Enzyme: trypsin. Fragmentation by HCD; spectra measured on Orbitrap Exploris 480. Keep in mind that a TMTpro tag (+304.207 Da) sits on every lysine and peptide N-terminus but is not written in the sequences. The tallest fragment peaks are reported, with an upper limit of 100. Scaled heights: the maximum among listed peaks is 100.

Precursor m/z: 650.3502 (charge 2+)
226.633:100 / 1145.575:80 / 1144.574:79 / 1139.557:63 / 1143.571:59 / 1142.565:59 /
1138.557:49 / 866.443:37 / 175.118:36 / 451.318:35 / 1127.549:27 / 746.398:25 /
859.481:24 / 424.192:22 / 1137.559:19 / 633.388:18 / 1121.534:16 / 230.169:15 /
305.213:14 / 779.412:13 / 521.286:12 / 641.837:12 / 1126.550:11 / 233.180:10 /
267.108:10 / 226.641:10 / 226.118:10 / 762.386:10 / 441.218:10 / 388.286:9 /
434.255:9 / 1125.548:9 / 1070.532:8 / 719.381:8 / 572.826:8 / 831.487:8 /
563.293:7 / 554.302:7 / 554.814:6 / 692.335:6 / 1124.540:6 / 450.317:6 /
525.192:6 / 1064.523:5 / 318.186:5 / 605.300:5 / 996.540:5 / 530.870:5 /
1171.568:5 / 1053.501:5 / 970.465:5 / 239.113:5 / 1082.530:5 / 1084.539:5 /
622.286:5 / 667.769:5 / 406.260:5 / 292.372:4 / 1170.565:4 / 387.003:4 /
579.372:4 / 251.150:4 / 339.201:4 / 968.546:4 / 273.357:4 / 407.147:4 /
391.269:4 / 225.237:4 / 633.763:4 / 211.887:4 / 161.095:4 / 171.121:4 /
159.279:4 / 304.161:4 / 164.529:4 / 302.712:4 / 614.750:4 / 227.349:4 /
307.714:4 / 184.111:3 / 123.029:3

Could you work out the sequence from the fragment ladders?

The 2+ precursor at m/z 650.3502 corresponds to a neutral mass of 1298.686 Da.

y series, C-terminal end first, starting from the mass of water plus a proton (19.018):
y1 175.118: +156.100 = R
y2 304.161: +129.043 = E
y3 441.218: +137.057 = H
y4 554.302: +113.084 = L/I
y6 779.412: +225.110 = a mass that would fit P + Q
y7 866.443: +87.031 = S
Beyond the last y ion, up to the whole peptide (MH+): 433.25 = E with the terminal +304.21

b series, read from the N-terminus, starting from a proton (1.007):
b1 434.255: +433.248 = E with the terminal +304.21
b2 521.286: +87.031 = S
b4 746.398: +225.112 = a mass that would fit P + Q
b5 859.481: +113.083 = L/I
b6 996.540: +137.059 = H
MH+ - H2O - last b ion: 285.14 = a mass that would fit E + R, or V + W

Result: ES[225.112 Da]LHER, incomplete where a mass is shown. Any L could be I.

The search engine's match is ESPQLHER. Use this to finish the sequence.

PQ weighs 225.111, for the gap of 225.112.
The peptide's calculated mass is 1298.690 Da.

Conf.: 0.99
Fragment annotation: 175.118 (y1), 304.161 (y2), 441.218 (y3), 554.302 (y4), 779.412 (y6), 866.443 (y7), 434.255 (b1), 521.286 (b2), 746.398 (b4), 859.481 (b5), 996.540 (b6), 563.293 (b7^2+), 424.192 (y3-17), 762.386 (y6-17), 406.260 (a1), 831.487 (a5), 968.546 (a6), 641.837 (precursor-17^2+), 339.201 (int PQL), 605.300 (int PQLHE), 305.213 (intact tag)